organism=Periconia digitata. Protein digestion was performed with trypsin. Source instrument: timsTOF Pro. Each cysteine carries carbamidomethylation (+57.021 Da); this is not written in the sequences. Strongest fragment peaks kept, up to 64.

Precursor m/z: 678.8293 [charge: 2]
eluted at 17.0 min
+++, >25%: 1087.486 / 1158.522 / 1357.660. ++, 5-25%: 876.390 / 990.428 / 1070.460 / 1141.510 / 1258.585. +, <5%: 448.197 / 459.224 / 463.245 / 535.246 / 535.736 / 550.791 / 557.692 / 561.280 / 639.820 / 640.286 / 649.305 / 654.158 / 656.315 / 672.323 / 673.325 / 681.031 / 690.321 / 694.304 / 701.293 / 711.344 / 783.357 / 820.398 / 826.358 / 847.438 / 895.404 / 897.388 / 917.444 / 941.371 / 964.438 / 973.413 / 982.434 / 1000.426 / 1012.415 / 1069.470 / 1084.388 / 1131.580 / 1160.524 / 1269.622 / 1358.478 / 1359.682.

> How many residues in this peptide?
13 residues.

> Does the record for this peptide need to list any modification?
Nope.

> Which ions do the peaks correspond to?
y4 448.197, y5 561.280, y6 690.321, y8 876.390, y9 990.428, y10 1087.486, y11 1158.522, y6-H2O 672.323, y9-NH3 973.413, y10-H2O 1069.470, y10-NH3 1070.460, y10-H2O++ 535.246, y10-NH3++ 535.736, y11-NH3 1141.510, int. PNGEEL 640.286

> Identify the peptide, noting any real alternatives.
VVAPNGEELDADK (0.99)

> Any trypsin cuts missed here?
No, none.

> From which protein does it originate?
tyrosinase (PDIGIT_LOCUS11558, A0A9W4ULZ7), residues 719 to 731.

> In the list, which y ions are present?
y4, y5, y6, y8, y9, y10 and y11.

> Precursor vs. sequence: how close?
The theoretical value, m/z 678.8357, yields a relative error of -9.4 ppm.